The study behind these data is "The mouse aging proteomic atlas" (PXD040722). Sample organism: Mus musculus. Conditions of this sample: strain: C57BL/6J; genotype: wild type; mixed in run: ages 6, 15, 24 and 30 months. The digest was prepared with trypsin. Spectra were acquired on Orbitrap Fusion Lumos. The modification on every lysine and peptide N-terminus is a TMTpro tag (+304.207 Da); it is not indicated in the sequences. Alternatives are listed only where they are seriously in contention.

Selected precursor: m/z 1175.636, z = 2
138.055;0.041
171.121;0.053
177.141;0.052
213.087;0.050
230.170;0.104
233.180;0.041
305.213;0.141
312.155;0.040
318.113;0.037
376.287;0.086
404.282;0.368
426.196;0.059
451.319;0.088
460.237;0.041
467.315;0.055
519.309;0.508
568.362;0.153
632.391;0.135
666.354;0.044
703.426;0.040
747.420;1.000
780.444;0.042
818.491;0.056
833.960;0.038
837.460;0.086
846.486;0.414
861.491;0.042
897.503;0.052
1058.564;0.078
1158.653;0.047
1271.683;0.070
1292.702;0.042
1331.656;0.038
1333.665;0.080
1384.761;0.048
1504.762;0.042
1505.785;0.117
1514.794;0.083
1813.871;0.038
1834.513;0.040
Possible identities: none found
Neutral mass: 2349.257 Da